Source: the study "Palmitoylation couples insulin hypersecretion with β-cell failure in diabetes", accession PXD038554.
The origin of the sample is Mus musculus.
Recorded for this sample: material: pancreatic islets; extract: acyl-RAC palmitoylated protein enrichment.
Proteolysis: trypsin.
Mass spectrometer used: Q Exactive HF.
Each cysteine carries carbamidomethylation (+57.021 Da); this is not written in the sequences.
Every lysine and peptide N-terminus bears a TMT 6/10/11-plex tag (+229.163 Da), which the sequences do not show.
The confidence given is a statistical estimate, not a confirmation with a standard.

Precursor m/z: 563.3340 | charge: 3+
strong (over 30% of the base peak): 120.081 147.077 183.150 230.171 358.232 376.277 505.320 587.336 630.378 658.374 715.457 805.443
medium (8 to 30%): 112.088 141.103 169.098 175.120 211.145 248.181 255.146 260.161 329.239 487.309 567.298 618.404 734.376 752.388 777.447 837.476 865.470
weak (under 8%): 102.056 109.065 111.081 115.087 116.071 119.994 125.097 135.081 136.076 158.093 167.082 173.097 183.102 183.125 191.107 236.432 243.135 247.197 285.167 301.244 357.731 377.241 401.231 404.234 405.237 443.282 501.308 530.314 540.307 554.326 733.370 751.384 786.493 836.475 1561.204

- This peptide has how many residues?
  12 amino acid residues.

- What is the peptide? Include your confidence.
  {"VNSGAFPAPIEK": "99%"}

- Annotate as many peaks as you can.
  immonium E 102.06, immonium F 120.08, internal PA-CO 141.10, internal PA 169.10, internal PI-CO 183.15, internal PI 211.15, tag ion 230.17, internal IE 243.14, a1 301.24, b1 329.24, y4²⁺ 358.23, y1 376.28, b2 443.28, y2-H2O 487.31, y2 505.32, b3 530.31, b4 587.34, y3 618.40, a5 630.38, b5 658.37, y4 715.46, a6 777.45, y5 786.49, b6 805.44

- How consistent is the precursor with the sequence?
  Computed m/z 563.3310, giving +5.4 ppm error.